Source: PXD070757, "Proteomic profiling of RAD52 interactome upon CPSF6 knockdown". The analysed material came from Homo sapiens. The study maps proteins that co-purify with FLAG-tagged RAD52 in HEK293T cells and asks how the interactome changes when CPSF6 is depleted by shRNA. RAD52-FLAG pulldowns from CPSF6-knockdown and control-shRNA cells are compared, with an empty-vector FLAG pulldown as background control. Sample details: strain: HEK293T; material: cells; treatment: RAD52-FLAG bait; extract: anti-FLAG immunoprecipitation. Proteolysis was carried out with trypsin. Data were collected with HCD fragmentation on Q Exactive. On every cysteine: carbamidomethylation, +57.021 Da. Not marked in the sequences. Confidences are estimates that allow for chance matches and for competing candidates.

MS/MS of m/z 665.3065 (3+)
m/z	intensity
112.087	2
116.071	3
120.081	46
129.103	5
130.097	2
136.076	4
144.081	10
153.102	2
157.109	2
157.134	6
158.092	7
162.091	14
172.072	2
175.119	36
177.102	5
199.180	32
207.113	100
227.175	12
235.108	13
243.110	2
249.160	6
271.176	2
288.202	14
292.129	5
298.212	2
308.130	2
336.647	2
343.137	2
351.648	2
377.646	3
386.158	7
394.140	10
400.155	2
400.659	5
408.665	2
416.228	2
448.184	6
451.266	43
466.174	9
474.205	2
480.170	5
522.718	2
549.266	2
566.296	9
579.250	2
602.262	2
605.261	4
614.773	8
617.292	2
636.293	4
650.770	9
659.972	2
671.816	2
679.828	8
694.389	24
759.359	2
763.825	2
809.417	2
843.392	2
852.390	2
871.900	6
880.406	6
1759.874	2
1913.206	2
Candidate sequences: {"SFGNALGNCILDKDYLR and a calcium ion in place of two protons (+37.947 Da), position not fixed by the fragments": 0.90}
From protein: DNA repair protein RAD52 homolog (RAD52, P43351); Taxon: Homo sapiens; Precursor neutral mass: 1992.898 Da
Assigned peaks:
y1: 175.119
y2: 288.202
y3: 451.266
y4: 566.296
y5: 694.389
y9^2: 617.292
y12^2: 759.359
y15^2: 880.406
b2: 235.108
b3: 292.129
y1-H2O: 157.109
y1-NH3: 158.092
y2-NH3: 271.176
y4-NH3: 549.266
y14-NH3^2: 843.392
y15-NH3^2: 871.900
b14-NH3^2: 763.825
a2: 207.113
internal GN: 172.072
internal IL-CO: 199.180
internal IL: 227.175
internal GNA: 243.110
immonium R-NH3: 112.087
immonium F: 120.081
immonium Y: 136.076